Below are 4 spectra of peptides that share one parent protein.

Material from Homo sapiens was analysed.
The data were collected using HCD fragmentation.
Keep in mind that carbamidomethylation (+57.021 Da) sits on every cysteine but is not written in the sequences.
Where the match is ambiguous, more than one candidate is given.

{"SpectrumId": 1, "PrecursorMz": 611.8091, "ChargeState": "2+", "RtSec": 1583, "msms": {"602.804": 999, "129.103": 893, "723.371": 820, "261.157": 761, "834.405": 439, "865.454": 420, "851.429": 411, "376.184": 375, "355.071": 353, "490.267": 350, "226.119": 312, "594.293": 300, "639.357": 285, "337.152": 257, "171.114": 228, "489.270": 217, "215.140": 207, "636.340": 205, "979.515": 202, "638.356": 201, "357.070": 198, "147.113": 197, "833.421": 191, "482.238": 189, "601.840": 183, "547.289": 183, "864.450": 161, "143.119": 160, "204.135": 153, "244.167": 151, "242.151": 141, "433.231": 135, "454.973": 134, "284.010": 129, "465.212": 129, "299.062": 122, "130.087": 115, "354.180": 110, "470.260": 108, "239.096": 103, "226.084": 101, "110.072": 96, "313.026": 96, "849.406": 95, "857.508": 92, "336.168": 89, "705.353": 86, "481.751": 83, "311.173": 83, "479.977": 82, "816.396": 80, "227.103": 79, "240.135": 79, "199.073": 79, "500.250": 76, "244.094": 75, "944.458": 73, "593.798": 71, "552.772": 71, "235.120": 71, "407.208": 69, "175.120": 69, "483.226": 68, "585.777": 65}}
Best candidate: ENKQSFLDGGK
Match confidence: 99%
Explained peaks: 147.113 = y_1 | 204.135 = y_2 | 261.157 = y_3 | 376.184 = y_4 | 489.270 = y_5 | 636.340 = y_6 | 723.371 = y_7 | 851.429 = y_8 | 490.267 = y_9^2 | 547.289 = y_10^2 | 244.094 = b_2 | 500.250 = b_4 | 129.103 = y_1-H2O | 130.087 = y_1-NH3 | 705.353 = y_7-H2O | 833.421 = y_8-H2O | 834.405 = y_8-NH3 | 481.751 = y_9-NH3^2 | 226.084 = b_2-H2O | 354.180 = b_3-H2O | 482.238 = b_4-H2O | 483.226 = b_4-NH3 | 944.458 = b_8-H2O | 602.804 = precursor-H2O^2

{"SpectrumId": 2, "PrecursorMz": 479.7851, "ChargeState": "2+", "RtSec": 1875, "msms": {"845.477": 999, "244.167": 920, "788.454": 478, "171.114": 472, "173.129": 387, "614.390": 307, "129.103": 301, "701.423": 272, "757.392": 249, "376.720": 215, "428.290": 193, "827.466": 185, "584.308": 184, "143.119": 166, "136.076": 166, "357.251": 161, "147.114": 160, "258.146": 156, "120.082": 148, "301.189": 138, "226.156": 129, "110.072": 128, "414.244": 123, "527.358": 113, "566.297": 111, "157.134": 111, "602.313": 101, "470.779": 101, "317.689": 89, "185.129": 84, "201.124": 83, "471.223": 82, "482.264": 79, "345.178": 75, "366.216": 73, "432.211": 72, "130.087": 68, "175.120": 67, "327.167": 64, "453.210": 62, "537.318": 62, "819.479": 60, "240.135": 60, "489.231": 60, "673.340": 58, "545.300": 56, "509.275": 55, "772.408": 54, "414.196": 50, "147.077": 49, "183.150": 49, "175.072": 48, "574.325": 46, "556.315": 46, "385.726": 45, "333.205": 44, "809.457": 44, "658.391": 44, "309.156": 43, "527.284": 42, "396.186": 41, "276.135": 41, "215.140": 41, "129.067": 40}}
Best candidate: LGSSSVALPK
Match confidence: 99%
Explained peaks: 147.114 = y_1 | 244.167 = y_2 | 357.251 = y_3 | 428.290 = y_4 | 527.358 = y_5 | 614.390 = y_6 | 701.423 = y_7 | 788.454 = y_8 | 845.477 = y_9 | 171.114 = b_2 | 258.146 = b_3 | 345.178 = b_4 | 432.211 = b_5 | 602.313 = b_7 | 129.103 = y_1-H2O | 130.087 = y_1-NH3 | 226.156 = y_2-H2O | 385.726 = y_8-H2O^2 | 827.466 = y_9-H2O | 240.135 = b_3-H2O | 327.167 = b_4-H2O | 414.196 = b_5-H2O | 584.308 = b_7-H2O | 143.119 = a_2 | 574.325 = a_7 | 470.779 = precursor-H2O^2 | 147.077 = internal SS-CO | 157.134 = internal AL-CO | 175.072 = internal SS | 185.129 = internal AL

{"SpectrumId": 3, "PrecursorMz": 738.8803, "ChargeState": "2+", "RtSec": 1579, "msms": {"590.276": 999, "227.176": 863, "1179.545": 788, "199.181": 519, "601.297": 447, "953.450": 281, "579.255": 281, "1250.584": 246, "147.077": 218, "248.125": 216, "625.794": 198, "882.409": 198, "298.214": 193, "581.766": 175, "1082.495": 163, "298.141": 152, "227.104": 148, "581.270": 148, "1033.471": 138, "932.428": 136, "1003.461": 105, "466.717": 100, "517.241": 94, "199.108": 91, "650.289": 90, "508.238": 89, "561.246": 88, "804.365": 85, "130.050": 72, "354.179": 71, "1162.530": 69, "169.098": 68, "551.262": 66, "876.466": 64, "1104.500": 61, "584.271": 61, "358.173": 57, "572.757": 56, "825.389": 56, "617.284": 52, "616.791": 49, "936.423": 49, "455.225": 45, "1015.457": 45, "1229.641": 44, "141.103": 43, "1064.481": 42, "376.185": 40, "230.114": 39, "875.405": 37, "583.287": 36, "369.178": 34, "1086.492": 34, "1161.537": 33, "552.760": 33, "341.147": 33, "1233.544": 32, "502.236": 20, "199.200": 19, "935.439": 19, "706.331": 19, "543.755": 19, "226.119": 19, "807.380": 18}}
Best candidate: LLAPEAGSHPQQTQ
Match confidence: 99%
Explained peaks: 147.077 = y_1 | 248.125 = y_2 | 376.185 = y_3 | 601.297 = y_5 | 825.389 = y_7 | 882.409 = y_8 | 953.450 = y_9 | 1082.495 = y_10 | 1179.545 = y_11 | 590.276 = y_11^2 | 1250.584 = y_12 | 625.794 = y_12^2 | 227.176 = b_2 | 298.214 = b_3 | 876.466 = b_9 | 1229.641 = b_12 | 130.050 = y_1-NH3 | 230.114 = y_2-H2O | 358.173 = y_3-H2O | 583.287 = y_5-H2O | 584.271 = y_5-NH3 | 807.380 = y_7-H2O | 935.439 = y_9-H2O | 936.423 = y_9-NH3 | 1064.481 = y_10-H2O | 1161.537 = y_11-H2O | 581.270 = y_11-H2O^2 | 581.766 = y_11-NH3^2 | 616.791 = y_12-H2O^2 | 617.284 = y_12-NH3^2 | 199.181 = a_2 | 141.103 = internal AP-CO | 169.098 = internal AP | 199.108 = internal PE-CO | 226.119 = internal PQ | 227.104 = internal PE | 298.141 = internal APE | 354.179 = internal PQQ | 369.178 = internal APEA | 455.225 = internal PQQT | 579.255 = internal PEAGSH

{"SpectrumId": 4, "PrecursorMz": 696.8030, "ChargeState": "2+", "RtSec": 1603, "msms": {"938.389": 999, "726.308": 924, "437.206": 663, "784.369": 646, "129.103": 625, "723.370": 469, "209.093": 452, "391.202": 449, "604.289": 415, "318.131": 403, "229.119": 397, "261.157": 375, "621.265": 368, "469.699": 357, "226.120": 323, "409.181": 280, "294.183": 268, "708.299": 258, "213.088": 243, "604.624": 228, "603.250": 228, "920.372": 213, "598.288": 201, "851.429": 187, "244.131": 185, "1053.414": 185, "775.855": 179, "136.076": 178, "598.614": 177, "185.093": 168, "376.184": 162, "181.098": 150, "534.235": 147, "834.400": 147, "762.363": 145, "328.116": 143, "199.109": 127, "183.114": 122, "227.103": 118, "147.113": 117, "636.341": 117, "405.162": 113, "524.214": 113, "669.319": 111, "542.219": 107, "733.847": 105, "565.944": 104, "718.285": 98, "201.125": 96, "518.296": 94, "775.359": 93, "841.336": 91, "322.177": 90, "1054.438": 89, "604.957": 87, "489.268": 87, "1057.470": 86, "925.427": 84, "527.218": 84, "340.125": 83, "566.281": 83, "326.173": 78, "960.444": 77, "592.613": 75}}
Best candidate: EPLDPDPSHSPSD
Match confidence: 99%
Explained peaks: 318.131 = y_3 | 405.162 = y_4 | 542.219 = y_5 | 726.308 = y_7 | 841.336 = y_8 | 938.389 = y_9 | 469.699 = y_9^2 | 1053.414 = y_10 | 227.103 = b_2 | 524.214 = y_5-H2O | 708.299 = y_7-H2O | 920.372 = y_9-H2O | 209.093 = b_2-H2O | 322.177 = b_3-H2O | 437.206 = b_4-H2O | 1057.470 = b_10-H2O | 199.109 = a_2 | 326.173 = internal PLD | 328.116 = internal DPD | 534.235 = internal PDPSH | 621.265 = internal PDPSHS

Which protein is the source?
Torsin-1A-interacting protein 2 (TOR1AIP2, Q8NFQ8).

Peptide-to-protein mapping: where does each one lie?
ENKQSFLDGGK (89-99), EPLDPDPSHSPSD (111-123), LGSSSVALPK (132-141), LLAPEAGSHPQQTQ (181-194).

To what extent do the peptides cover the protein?
10% (48 of 470 residues).